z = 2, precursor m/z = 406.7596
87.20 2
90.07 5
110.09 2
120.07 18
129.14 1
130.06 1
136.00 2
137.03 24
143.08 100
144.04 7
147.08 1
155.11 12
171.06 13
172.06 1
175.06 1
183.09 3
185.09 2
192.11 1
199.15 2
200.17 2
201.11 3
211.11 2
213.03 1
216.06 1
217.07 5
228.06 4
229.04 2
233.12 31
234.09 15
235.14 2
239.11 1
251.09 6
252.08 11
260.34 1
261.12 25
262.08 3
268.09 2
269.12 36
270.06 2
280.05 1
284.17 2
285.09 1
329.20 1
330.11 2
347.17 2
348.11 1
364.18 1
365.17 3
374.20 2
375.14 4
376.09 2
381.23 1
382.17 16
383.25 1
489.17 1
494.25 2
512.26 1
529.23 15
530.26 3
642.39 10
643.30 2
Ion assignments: y1 +K(+8) = 155.11 | y2 +N = 269.12 | y3 +L = 382.17 | y4 +F = 529.23 | y5 +L = 642.39 | b2 +GI = 171.06 | y1-H2O = 137.03 | y2-H2O = 251.09 | y2-NH3 = 252.08 | y3-NH3 = 365.17 | a2 = 143.08 | imm F = 120.07 | y3 isotope = 383.25 | y4 isotope = 530.26 | y5 isotope = 643.30
Best match: GILFLNK(+8) (firm)
Mods: a heavy SILAC label on K7; Elemental formula: C33[13C]6H65N7[15N]2O9; Calculated mass: 811.5047 Da; Precursor neutral mass: 811.505 Da; Stretches of unproven order: G1-I2

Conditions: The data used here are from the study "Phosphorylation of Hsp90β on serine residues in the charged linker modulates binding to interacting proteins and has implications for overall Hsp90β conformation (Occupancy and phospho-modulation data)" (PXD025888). Source organism: Homo sapiens. The data come from Orbitrap Fusion. The fragment scans are low resolution (about ±0.5 m/z).